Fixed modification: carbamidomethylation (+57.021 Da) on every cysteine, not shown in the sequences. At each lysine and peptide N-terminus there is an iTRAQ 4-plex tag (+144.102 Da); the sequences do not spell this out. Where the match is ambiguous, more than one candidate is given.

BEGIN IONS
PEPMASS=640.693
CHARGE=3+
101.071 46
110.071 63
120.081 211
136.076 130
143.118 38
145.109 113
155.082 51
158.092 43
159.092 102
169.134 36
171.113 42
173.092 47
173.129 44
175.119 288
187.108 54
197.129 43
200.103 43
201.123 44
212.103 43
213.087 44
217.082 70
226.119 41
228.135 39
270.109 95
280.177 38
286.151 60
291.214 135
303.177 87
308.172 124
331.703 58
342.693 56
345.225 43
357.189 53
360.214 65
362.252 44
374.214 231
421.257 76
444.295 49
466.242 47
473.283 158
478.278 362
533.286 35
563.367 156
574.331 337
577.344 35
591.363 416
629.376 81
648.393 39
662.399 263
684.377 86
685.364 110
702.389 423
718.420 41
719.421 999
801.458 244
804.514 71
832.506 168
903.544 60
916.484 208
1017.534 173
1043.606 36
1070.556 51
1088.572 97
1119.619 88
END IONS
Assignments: 719.421 (b(6)); 702.389 (y(6)); 591.363 (b(4)); 478.278 (b(3)); 574.331 (y(5)); 175.119 (y(1)); 662.399 (b(5)); 801.458 (y(7)); 374.214 (y(3)); 916.484 (y(8)); 1017.534 (y(9)); 832.506 (b(7)); 473.283 (y(4)); 563.367 (a(4)); 136.076 (Imm-Y); 308.172 (b(1)); 145.109 (cleaved tag); 685.364 (y(6)-NH3); 1088.572 (y(10)); 1119.619 (b(10)); 303.177 (y(2)); 684.377 (y(6)-H2O); 421.257 (b(2)); 804.514 (a(7)); 217.082 (TD internal); 286.151 (y(2)-NH3); 903.544 (b(8)); 342.693 (y(6)-H2O 2+); 357.189 (y(3)-NH3); 1070.556 (y(10)-H2O); 155.082 (AT-H2O internal); 173.092 (AT internal); 101.071 (Imm-Q); 201.123 (TV internal); 173.129 (TV-CO internal); 158.092 (y(1)-NH3); 200.103 (AQ internal); 171.113 (IG internal); 228.135 (VQ internal); 280.177 (a(1)); 143.118 (IG-CO internal)
Rank 1: YIGLAGLATDVQTVAQR
Posterior probability: 0.99
Runners-up: none
Modified residues: only the fixed ones
Formula: C82[13C]3H142N23[15N]O26
Precursor neutral mass: 1919.057 Da
Termini: one end was not made by the enzyme
Order not fixed by the main ion series: none

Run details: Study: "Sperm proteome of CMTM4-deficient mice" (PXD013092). The sample originates from Mus musculus. Proteolysis: trypsin. Recorded on Q Exactive.